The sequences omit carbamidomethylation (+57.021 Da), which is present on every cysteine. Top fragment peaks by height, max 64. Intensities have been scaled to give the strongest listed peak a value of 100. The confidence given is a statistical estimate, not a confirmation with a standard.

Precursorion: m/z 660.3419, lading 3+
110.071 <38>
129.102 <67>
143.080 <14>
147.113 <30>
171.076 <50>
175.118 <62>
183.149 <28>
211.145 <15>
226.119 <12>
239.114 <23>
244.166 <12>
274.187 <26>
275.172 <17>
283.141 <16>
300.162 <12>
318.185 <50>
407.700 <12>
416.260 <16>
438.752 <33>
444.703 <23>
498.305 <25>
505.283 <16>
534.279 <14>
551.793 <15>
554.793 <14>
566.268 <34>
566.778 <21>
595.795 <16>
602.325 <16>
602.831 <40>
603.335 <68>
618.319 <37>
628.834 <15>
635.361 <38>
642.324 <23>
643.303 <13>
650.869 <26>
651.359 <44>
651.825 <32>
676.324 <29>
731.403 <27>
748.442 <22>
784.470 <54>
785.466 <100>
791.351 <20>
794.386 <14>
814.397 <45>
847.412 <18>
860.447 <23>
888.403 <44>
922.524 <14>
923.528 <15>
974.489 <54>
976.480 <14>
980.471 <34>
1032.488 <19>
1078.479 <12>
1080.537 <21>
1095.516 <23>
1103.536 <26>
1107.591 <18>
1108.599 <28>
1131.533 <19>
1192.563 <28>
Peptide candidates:
  REIVHLQAGQCGNQIGAK | 45%
  REIVHIQAGQCGNQIGAK | 45%
Neutral mass: 1978.004 Da
Annotation (first sequence): 110.071: H immonium | 129.102: y(1)-H2O | 147.113: y(1) | 275.172: y(3) | 318.185: b(5) 2+ | 438.752: b(7) 2+ | 498.305: b(4) | 635.361: b(5) | 748.442: b(6) | 847.412: y(8) | 1032.488: y(10) | 1103.536: y(11)

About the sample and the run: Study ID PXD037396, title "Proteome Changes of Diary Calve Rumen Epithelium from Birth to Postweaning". The biological source of the sample is Bos taurus. Conditions of this sample: strain: Holstein; material: rumen epithelium. Proteolytic enzyme: trypsin. Mass spectrometer: Q Exactive HF. Fragmentation method: HCD.